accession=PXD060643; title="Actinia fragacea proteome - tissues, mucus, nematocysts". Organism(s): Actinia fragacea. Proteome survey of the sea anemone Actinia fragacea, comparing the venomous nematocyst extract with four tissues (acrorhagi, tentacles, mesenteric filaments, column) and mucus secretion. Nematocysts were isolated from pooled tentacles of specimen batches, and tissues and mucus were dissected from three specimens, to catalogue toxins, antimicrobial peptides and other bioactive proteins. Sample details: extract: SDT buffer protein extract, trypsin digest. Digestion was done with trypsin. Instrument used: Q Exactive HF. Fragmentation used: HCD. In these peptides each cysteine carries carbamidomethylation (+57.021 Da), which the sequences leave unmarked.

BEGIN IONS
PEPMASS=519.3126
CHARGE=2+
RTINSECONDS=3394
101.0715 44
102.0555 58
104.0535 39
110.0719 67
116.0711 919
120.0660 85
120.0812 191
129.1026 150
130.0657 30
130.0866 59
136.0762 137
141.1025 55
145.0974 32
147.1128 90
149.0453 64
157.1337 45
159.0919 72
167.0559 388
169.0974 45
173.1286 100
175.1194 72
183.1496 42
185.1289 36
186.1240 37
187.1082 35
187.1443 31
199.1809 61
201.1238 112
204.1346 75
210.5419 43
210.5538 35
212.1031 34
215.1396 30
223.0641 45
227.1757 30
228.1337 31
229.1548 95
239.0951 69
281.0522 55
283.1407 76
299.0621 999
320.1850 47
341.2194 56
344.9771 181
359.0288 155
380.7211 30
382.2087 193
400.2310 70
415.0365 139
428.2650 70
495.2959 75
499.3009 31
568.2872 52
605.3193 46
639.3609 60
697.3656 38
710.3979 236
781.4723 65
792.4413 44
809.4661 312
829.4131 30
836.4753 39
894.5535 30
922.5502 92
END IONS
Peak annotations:
- 116.07: y1
- 159.09: imm. W
- 229.15: y2
- 283.14: internal PNA
- 320.19: b5^2+
- 382.21: internal PNAV
- 428.27: b3
- 495.30: internal PNAVI
- 639.36: b5
- 710.40: b6
- 781.47: a7
- 792.44: b7-17
- 809.47: b7
- 894.55: a8
- 922.55: b8
Best match: KLWPNAVIP (high)
Formula: C51H80N12O11 | Monoisotopic mass: 1036.6070 Da | Intensity explained: 35% | Cleavages seen: 5 of 8 | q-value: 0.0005 | Measured neutral mass: 1036.611 Da